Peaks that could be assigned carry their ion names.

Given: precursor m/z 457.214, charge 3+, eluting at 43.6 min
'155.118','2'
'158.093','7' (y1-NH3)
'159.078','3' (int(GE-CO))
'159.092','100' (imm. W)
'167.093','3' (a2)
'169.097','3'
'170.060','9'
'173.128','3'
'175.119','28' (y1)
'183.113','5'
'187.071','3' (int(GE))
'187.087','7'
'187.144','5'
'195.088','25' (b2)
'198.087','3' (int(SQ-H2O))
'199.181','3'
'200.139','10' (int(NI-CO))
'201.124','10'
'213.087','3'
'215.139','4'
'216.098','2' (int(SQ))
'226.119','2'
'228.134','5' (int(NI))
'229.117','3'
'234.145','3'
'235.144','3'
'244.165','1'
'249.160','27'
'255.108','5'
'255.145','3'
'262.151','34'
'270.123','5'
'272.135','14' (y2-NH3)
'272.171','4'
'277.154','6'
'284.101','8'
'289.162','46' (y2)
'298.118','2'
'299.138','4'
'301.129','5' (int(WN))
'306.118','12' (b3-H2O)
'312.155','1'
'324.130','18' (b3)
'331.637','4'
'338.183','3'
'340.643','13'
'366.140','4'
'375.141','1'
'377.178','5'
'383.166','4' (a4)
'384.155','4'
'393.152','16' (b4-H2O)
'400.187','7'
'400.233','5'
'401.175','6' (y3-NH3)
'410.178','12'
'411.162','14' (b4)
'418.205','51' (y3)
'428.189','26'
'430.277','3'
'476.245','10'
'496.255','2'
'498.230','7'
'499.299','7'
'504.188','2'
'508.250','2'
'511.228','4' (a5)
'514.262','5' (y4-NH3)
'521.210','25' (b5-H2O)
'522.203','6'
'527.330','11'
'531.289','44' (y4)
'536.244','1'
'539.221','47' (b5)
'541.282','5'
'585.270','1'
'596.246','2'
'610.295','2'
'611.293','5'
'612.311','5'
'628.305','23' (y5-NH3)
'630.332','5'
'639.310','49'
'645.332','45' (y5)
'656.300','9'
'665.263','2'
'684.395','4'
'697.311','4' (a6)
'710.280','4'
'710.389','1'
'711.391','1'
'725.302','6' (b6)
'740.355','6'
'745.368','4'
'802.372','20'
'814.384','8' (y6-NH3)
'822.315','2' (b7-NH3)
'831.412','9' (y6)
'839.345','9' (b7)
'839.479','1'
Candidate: HGESQWNIENR - 0.99
Elemental formula: C57H84N20O20 | Share of listed intensity explained: 59% | Cleavages seen: 9 of 10 | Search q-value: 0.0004 | Precursor neutral mass: 1368.620 Da | Residues whose order the peaks leave open: H1-G2

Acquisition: Proteins were proteolysed with trypsin. Acquisition was done on Q Exactive.